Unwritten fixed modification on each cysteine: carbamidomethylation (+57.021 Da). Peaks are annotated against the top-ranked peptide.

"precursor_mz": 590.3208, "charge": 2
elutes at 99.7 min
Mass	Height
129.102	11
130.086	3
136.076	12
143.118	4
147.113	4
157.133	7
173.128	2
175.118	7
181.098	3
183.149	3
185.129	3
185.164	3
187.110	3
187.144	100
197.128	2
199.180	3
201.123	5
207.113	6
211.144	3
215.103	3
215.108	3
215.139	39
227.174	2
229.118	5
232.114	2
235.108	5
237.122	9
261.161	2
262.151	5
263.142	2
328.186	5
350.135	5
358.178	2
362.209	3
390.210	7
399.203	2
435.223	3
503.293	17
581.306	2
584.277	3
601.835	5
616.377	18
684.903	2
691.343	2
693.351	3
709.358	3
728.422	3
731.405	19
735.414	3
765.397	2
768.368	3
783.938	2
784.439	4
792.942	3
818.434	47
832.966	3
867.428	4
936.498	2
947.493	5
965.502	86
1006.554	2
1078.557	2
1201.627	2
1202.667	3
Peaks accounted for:
175.118	y1
187.144	a2
197.128	b2-H2O
199.180	IL-CO internal
201.123	DI-CO internal
207.113	FS-CO internal
215.139	b2
227.174	IL internal
229.118	DI internal
235.108	FS internal
261.161	LF internal
262.151	y2
350.135	FSD internal
362.209	b3
390.210	y3
503.293	y4
616.377	y5
731.405	y6
818.434	y7
947.493	y8-H2O
965.502	y8
Suggested sequence: TLFSDILQSR
Certainty: 99%
Modifications: none
Mass error: -2.1 ppm
Explained intensity: 72%
Cleavages seen: 8 of 9
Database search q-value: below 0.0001
Precursor neutral mass: 1178.627 Da

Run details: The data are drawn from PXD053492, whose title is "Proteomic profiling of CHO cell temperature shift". Sample organism: Cricetulus griseus. Sample conditions: strain: CHO-K1 (monoclonal antibody producing); material: cells; medium: SFM-II; treatment: 37 °C (no shift). Digested with trypsin. Instrument used: Orbitrap Eclipse. Fragmentation used: HCD.